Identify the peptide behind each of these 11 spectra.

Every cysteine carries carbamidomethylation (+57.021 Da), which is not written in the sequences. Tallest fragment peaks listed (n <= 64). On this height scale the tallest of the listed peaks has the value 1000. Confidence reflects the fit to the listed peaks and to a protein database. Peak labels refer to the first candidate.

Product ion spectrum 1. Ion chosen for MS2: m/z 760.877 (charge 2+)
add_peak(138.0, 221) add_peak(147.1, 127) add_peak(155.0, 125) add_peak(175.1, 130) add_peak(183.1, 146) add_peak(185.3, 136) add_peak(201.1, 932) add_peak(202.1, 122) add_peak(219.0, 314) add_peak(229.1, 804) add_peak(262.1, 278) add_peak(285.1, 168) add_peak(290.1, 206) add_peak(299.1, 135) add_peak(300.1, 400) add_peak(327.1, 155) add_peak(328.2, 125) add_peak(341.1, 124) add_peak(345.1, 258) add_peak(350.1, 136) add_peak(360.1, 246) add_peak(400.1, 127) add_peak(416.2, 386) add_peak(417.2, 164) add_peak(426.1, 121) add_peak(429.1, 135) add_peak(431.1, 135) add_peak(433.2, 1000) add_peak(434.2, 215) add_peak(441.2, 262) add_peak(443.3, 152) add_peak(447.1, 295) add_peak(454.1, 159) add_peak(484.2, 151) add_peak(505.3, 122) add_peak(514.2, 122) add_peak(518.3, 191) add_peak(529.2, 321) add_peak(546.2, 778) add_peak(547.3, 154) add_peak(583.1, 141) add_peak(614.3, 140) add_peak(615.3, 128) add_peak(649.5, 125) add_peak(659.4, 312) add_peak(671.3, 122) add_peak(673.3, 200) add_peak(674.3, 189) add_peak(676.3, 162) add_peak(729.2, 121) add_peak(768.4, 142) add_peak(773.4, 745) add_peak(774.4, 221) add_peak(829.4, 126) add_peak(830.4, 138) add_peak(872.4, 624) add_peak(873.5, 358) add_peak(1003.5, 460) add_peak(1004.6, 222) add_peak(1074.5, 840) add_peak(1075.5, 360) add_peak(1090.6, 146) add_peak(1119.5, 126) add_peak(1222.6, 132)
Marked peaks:
m/z 147.1: y1 +K
m/z 262.1: y2 +D
m/z 433.2: y4 +GN
m/z 546.2: y5 +L
m/z 659.4: y6 +I
m/z 773.4: y7 +N
m/z 872.4: y8 +V
m/z 1003.5: y9 +M
m/z 1074.5: y10 +A
m/z 229.1: b2 +DL
m/z 300.1: b3 +A
m/z 447.1: b4 +M(ox)
m/z 518.3: b5 +A
m/z 429.1: b4-H2O
m/z 201.1: a2
m/z 434.2: y4 13C
m/z 547.3: y5 13C
m/z 774.4: y7 13C
m/z 873.5: y8 13C
m/z 1004.6: y9 13C
m/z 1075.5: y10 13C
First choice: DLAM(ox)AMVNILGNDK
Certainty: 0.99
Taxon: Trichodesmium erythraeum

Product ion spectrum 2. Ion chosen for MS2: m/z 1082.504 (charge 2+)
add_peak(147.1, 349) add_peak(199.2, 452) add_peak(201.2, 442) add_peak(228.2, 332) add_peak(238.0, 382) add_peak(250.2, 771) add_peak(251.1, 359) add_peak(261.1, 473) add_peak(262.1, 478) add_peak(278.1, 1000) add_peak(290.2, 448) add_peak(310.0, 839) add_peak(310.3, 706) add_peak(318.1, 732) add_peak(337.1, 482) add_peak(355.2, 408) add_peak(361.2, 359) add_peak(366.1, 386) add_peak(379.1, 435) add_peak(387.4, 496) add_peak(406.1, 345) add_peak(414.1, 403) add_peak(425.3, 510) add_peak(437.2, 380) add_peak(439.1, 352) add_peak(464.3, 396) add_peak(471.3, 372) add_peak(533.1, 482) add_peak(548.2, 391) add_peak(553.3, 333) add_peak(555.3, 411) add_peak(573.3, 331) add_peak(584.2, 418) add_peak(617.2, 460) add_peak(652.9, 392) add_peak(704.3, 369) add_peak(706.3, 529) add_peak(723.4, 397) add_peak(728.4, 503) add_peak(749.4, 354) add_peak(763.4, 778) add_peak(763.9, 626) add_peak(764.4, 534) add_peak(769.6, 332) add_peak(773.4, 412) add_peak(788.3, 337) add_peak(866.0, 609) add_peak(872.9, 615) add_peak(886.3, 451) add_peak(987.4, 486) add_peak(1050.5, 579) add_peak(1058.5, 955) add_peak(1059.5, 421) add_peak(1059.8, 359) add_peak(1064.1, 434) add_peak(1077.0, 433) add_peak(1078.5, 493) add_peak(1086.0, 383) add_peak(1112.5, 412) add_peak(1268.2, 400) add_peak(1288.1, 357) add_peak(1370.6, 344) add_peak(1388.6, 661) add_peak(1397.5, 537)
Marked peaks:
m/z 147.1: y1 +K
m/z 310.0: y2 +Y
m/z 425.3: y3 +D
m/z 723.4: y6 +NIA
m/z 886.3: y7 +Y
m/z 987.4: y8 +T
m/z 1058.5: y9 +A
m/z 1388.6: y12 +GCI
m/z 278.1: b2 +NY
m/z 261.1: b2-NH3
m/z 318.1: b3-NH3
m/z 250.2: a2
m/z 1059.5: y9 13C
First choice: NYGSPGTVGCIATYNIADYK
Certainty: 0.90
Taxon: Trichodesmium erythraeum

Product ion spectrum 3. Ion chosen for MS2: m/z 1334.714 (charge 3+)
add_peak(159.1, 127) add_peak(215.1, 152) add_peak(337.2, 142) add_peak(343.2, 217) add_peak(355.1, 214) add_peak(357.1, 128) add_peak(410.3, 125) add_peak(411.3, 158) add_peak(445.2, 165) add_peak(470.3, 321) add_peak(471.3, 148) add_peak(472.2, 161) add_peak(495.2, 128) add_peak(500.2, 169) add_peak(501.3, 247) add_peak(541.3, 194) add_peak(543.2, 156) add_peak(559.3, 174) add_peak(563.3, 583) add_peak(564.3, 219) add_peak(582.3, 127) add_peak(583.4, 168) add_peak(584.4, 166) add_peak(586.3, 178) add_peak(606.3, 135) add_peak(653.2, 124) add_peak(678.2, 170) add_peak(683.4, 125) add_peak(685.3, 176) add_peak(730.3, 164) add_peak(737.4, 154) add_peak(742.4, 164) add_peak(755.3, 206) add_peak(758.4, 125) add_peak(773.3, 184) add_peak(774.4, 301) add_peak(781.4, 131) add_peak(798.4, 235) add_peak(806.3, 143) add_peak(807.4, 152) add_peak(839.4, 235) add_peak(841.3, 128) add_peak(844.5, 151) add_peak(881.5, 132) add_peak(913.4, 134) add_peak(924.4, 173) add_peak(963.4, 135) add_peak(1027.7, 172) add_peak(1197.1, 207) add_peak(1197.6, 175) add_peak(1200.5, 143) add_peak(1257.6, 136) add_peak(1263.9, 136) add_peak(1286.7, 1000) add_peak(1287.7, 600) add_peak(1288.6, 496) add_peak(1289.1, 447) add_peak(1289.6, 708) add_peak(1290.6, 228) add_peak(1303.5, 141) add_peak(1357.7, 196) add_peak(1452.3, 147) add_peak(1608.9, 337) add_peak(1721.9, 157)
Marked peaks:
m/z 563.3: y5
m/z 678.2: y6 +D
m/z 963.4: y9 +TAL
m/z 1286.7: y12 +PLL
m/z 1357.7: y13 +A
m/z 1608.9: y16 +GGH
m/z 1721.9: y17 +L
m/z 1197.1: y24++
m/z 798.4: y24+++
m/z 1289.1: y26++ +PS
m/z 215.1: b2 +TI
m/z 773.3: b6
m/z 844.5: b7 +A
m/z 1200.5: b10 +QEV
m/z 1197.6: b22++
m/z 445.2: y4-NH3
m/z 774.4: y7-NH3
m/z 755.3: b6-H2O
m/z 159.1: imm(W)
m/z 564.3: y5 13C
m/z 1287.7: y12 13C
First choice: TIWDKEAQEVILPSTTGQLGILGGHAPLLTALDTGVMR
Certainty: 0.90
Taxon: Trichodesmium erythraeum

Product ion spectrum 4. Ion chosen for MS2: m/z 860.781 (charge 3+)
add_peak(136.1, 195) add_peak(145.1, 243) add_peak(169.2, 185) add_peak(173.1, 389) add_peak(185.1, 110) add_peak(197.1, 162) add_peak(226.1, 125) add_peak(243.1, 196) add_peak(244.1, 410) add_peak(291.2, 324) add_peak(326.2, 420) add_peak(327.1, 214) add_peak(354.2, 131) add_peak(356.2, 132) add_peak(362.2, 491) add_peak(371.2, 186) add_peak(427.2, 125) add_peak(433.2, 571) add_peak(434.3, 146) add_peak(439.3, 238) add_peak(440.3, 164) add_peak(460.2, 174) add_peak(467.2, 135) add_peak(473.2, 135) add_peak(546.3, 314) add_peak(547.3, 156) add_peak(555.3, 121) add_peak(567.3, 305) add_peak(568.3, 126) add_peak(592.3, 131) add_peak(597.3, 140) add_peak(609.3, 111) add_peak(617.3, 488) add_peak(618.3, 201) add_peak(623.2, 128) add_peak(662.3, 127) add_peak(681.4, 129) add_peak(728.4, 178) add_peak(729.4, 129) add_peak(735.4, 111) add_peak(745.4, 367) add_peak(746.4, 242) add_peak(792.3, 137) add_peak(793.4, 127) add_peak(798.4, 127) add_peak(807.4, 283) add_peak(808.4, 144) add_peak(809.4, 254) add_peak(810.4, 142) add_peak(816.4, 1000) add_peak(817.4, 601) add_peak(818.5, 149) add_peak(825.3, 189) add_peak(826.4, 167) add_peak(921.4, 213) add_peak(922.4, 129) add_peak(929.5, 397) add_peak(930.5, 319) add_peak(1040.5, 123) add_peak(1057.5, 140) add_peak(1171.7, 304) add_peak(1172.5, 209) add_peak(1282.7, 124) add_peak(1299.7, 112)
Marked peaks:
m/z 291.2: y3 +GSK
m/z 362.2: y4 +A
m/z 433.2: y5 +A
m/z 546.3: y6 +L
m/z 617.3: y7 +A
m/z 745.4: y8 +Q
m/z 816.4: y9 +A
m/z 929.5: y10 +L
m/z 1057.5: y11 +Q
m/z 1171.7: y12 +N
m/z 1299.7: y13 +Q
m/z 173.1: b2 +TA
m/z 244.1: b3 +A
m/z 609.3: b6 +YTT
m/z 728.4: y8-NH3
m/z 1040.5: y11-NH3
m/z 1282.7: y13-NH3
m/z 226.1: b3-H2O
m/z 825.3: b8-H2O
m/z 145.1: a2
m/z 136.1: imm(Y)
m/z 434.3: y5 13C
m/z 618.3: y7 13C
m/z 817.4: y9 13C
m/z 1172.5: y12 13C
First choice: TAAYTTSFPVELQNQLAQALAAGSK
Certainty: 0.99
Taxon: Trichodesmium erythraeum

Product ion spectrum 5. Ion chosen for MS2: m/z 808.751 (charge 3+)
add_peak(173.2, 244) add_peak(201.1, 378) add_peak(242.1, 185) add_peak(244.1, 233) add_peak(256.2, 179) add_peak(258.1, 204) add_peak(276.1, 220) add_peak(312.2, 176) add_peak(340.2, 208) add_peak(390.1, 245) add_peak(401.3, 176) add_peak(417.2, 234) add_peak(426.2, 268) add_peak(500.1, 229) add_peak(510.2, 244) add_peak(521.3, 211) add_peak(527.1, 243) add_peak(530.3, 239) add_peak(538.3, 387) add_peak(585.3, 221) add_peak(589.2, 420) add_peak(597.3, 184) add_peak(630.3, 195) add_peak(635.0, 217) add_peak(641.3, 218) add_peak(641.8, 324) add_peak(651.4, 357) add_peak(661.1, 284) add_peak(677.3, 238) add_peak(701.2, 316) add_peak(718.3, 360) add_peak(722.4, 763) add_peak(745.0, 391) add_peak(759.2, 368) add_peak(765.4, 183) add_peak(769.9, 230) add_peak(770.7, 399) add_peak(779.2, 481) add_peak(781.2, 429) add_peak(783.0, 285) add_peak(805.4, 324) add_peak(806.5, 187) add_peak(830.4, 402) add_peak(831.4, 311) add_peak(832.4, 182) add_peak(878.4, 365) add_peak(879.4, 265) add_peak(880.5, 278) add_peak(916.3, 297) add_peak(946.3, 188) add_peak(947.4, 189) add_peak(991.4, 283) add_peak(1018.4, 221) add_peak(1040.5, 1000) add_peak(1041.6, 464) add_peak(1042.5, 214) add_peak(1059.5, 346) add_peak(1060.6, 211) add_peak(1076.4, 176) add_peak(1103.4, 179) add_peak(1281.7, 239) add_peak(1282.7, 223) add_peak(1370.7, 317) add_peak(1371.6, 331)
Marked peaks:
m/z 589.2: y5
m/z 718.3: y6 +E
m/z 1059.5: y9 +NNL
m/z 530.3: y9++
m/z 1370.7: y12 +PDV
m/z 538.3: b5
m/z 651.4: b6 +L
m/z 880.5: b8 +TQ
m/z 1060.6: y9 13C
m/z 1371.6: y12 13C
First choice: HSVTLLTQSSPDVNNLEVDSLR
Certainty: 0.90
Taxon: Trichodesmium erythraeum

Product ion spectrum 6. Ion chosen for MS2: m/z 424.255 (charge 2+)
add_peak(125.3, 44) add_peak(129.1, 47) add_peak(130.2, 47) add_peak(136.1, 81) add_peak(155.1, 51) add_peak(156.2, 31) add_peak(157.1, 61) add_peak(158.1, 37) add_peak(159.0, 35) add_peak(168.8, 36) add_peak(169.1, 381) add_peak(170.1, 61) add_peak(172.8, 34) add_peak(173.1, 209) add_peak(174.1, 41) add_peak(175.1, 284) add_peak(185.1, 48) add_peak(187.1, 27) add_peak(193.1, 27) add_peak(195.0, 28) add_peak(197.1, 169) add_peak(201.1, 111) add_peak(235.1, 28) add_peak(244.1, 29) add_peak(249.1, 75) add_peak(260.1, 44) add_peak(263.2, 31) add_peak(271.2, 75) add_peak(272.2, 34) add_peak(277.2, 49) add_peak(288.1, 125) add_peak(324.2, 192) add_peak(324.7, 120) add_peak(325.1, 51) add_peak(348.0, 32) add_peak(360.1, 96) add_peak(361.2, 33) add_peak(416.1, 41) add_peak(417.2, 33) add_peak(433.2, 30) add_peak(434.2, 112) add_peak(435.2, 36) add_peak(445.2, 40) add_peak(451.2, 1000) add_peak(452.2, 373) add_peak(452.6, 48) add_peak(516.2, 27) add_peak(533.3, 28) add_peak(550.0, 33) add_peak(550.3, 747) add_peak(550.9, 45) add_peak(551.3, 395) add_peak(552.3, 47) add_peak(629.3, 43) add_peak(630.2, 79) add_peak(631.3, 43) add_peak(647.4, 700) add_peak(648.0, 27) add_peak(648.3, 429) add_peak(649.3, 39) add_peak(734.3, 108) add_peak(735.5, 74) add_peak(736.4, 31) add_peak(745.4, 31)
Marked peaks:
m/z 175.1: y1 +R
m/z 288.1: y2 +L
m/z 451.2: y3 +Y
m/z 550.3: y4 +V
m/z 647.4: y5 +P
m/z 324.2: y5++
m/z 734.3: y6 +S
m/z 201.1: b2 +LS
m/z 157.1: y1-H2O
m/z 271.2: y2-NH3
m/z 434.2: y3-NH3
m/z 533.3: y4-NH3
m/z 173.1: a2
m/z 136.1: imm(Y)
m/z 435.2: y3-NH3 13C
m/z 452.2: y3 13C
First choice: LSPVYLR
Certainty: 0.99
Taxon: Trichodesmium erythraeum

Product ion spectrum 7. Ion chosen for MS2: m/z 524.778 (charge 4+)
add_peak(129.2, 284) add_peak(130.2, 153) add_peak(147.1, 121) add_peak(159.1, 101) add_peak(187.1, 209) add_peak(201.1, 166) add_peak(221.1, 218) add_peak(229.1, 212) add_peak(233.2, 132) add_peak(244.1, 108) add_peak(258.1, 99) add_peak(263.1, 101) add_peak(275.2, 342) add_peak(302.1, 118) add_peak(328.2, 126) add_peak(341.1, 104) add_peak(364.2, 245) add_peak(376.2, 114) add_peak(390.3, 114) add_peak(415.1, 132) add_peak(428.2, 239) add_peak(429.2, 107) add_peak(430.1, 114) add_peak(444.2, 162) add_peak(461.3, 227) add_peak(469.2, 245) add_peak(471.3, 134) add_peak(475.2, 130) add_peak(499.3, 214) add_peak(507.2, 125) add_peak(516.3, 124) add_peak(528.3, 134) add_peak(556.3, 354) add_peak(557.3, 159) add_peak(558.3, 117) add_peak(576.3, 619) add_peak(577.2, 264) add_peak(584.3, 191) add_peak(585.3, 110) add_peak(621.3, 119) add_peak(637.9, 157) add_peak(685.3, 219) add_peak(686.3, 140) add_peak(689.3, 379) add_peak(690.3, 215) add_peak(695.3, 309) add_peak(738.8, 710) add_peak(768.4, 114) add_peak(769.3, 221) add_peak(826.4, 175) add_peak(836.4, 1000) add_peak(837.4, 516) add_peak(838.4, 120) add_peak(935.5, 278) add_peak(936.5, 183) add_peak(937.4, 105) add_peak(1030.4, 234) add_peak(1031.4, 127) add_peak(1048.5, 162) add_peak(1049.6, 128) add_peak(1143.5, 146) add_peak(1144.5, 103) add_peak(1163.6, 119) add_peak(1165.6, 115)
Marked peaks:
m/z 147.1: y1 +K
m/z 275.2: y2 +K
m/z 390.3: y3 +D
m/z 461.3: y4 +A
m/z 576.3: y5 +D
m/z 689.3: y6 +I
m/z 836.4: y7 +F
m/z 935.5: y8 +V
m/z 1163.6: y10 +DL
m/z 428.2: b4
m/z 499.3: b5 +A
m/z 556.3: b6 +G
m/z 685.3: b7 +E
m/z 258.1: y2-NH3
m/z 444.2: y4-NH3
m/z 768.4: b8-H2O
m/z 769.3: b8-NH3
m/z 1030.4: b10-H2O
m/z 695.3: b13-H2O++
m/z 528.3: a6
m/z 471.3: a5 or y12+++
m/z 1048.5: b10 or y9
m/z 557.3: b6 13C
m/z 577.2: y5 13C
m/z 690.3: y6 13C
m/z 837.4: y7 13C
m/z 936.5: y8 13C
m/z 1031.4: b10-H2O 13C
First choice: KLADAGETFDLVFIDADKK
Certainty: 0.99
Taxon: Trichodesmium erythraeum

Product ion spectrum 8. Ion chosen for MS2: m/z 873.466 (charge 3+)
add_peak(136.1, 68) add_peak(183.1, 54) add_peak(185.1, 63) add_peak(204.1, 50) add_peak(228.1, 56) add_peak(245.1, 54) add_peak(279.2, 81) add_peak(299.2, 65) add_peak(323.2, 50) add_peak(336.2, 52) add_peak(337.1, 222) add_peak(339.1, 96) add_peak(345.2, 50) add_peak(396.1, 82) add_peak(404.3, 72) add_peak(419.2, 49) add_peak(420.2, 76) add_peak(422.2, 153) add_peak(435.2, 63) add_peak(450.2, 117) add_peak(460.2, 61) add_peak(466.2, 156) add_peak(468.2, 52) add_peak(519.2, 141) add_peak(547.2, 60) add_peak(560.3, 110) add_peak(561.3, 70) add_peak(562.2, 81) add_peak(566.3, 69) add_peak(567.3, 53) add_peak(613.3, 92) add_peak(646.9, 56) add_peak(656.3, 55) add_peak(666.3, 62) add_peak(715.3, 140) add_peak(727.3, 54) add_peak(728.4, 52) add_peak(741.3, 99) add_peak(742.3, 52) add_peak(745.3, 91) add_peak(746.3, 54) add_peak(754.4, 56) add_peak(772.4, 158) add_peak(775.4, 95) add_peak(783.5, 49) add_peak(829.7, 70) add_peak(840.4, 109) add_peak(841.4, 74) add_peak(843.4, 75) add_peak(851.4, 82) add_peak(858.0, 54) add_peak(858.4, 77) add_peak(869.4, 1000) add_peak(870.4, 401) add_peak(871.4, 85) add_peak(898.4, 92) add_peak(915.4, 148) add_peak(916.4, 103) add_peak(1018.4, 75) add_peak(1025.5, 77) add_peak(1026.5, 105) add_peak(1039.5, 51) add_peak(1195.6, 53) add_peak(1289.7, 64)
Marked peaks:
m/z 204.1: y2 +GK
m/z 404.3: y4 +AE
m/z 519.2: y5 +D
m/z 715.3: y7 +PV
m/z 772.4: y8 +G
m/z 869.4: y9 +P
m/z 435.2: y9++
m/z 1025.5: y11 +GV
m/z 1195.6: y13 +GI
m/z 468.2: b4
m/z 745.3: b6 +YN
m/z 858.4: b7 +L
m/z 915.4: b8 +G
m/z 741.3: b14++
m/z 754.4: y8-H2O
m/z 851.4: y9-H2O
m/z 843.4: y18-H2O++
m/z 337.1: b3-H2O
m/z 450.2: b4-H2O
m/z 613.3: b5-H2O
m/z 727.3: b6-H2O
m/z 840.4: b7-H2O
m/z 898.4: b8-NH3
m/z 136.1: imm(Y)
m/z 746.3: b6 13C
m/z 870.4: y9 13C
m/z 916.4: b8 13C
First choice: EPQIYNLGPIQGIGIGVPGPVDAEGK
Certainty: 0.90
Taxon: Trichodesmium erythraeum

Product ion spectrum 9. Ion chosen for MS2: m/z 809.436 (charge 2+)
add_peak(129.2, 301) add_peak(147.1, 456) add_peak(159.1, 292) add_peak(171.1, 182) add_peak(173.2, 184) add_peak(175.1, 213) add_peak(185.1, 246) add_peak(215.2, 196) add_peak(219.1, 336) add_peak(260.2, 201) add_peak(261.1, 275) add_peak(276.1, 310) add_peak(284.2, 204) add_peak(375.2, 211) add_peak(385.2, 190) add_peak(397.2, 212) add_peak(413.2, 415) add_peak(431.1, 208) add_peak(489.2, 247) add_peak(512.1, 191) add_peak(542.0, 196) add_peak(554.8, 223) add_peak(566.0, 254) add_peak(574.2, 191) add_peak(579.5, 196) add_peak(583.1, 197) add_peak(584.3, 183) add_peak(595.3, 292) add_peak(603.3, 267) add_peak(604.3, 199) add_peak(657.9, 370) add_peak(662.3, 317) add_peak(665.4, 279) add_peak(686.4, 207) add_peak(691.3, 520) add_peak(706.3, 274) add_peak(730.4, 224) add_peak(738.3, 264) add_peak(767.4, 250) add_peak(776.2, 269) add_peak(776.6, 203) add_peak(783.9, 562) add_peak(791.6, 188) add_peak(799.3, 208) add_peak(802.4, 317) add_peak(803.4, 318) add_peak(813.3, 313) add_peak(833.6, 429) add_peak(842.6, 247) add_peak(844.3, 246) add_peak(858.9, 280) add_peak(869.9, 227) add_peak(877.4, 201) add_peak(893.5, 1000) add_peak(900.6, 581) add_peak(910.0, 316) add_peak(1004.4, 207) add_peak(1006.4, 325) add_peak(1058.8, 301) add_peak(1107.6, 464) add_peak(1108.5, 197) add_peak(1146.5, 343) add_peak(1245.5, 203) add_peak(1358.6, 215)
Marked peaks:
m/z 147.1: y1 +K
m/z 260.2: y2 +I
m/z 842.6: y8
m/z 657.9: y12++
m/z 686.4: y13++ +G
m/z 776.6: b7
m/z 833.6: b8 +G
m/z 1146.5: b11 +PTD
m/z 1245.5: b12 +V
m/z 1358.6: b13 +I
m/z 129.2: y1-H2O
m/z 767.4: y7-H2O
m/z 219.1: a2
m/z 276.1: a3
First choice: FVGFSTHGPTDVIIK
Certainty: 0.98
Taxon: Trichodesmium erythraeum

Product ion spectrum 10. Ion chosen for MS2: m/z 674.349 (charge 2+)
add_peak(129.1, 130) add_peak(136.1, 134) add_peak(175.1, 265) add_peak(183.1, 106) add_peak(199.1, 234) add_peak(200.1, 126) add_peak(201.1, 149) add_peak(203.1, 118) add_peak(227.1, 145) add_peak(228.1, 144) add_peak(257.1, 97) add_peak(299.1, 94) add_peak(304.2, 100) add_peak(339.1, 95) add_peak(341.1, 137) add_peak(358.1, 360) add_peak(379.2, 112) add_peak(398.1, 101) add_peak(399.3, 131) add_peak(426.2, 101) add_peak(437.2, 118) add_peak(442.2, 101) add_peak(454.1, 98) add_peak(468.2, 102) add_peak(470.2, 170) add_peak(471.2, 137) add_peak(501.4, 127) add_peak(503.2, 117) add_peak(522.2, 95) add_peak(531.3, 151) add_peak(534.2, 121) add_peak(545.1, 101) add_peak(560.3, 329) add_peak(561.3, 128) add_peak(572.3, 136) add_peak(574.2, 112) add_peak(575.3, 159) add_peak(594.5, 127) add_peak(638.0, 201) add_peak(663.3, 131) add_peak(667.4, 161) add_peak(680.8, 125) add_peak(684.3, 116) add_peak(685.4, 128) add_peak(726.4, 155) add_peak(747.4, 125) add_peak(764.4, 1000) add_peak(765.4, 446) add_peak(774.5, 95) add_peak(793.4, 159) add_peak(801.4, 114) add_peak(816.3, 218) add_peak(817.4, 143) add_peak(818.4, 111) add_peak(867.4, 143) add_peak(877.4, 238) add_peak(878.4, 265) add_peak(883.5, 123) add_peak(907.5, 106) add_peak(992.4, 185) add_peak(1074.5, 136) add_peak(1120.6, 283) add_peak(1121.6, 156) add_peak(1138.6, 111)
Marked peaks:
m/z 175.1: y1 +R
m/z 304.2: y2 +E
m/z 667.4: y5 +SIY
m/z 764.4: y6 +P
m/z 877.4: y7 +L
m/z 992.4: y8 +D
m/z 1120.6: y9 +Q
m/z 228.1: b2 +IN
m/z 471.2: b4 +QD
m/z 747.4: y6-NH3
m/z 339.1: b3-NH3
m/z 454.1: b4-NH3
m/z 663.3: b6-H2O
m/z 136.1: imm(Y)
m/z 765.4: y6 13C
m/z 1121.6: y9 13C
First choice: INQDLPSIYER
Certainty: 0.99
Taxon: Trichodesmium erythraeum

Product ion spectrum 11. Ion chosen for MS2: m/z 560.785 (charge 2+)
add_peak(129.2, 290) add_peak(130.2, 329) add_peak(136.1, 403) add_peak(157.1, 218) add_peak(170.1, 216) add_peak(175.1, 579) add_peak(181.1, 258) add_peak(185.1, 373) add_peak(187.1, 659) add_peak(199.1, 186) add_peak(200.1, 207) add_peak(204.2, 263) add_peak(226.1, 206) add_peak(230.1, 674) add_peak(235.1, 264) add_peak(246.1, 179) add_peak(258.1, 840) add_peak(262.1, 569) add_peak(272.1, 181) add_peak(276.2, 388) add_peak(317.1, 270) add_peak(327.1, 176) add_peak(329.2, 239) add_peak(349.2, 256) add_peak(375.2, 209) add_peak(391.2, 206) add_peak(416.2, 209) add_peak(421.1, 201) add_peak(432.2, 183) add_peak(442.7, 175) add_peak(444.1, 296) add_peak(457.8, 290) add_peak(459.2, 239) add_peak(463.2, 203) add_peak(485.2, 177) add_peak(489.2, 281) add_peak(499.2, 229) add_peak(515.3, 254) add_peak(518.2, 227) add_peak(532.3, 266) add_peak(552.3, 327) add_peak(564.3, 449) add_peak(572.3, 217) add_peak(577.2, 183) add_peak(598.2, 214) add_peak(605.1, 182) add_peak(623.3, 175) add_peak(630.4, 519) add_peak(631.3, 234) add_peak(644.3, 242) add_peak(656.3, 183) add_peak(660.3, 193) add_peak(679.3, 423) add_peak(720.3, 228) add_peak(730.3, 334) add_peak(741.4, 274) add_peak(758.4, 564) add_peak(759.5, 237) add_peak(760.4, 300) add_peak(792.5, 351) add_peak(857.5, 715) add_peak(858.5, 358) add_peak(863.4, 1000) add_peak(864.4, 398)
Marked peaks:
m/z 349.2: y3 +TTK
m/z 463.2: y4 +N
m/z 564.3: y5 +T
m/z 679.3: y6 +D
m/z 792.5: y7 +L
m/z 863.4: y8 +A
m/z 432.2: y8++
m/z 258.1: b2 +AW
m/z 329.2: b3 +A
m/z 230.1: a2
m/z 864.4: y8 13C
First choice: AWALDTNTTK
Certainty: 0.99
Taxon: Trichodesmium erythraeum

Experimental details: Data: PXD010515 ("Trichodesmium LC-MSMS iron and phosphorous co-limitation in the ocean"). The analysed material came from Trichodesmium erythraeum IMS101. Proteolytic enzyme: trypsin. Spectra were acquired on Orbitrap Fusion. Expect fragment mass errors of up to 0.5 m/z.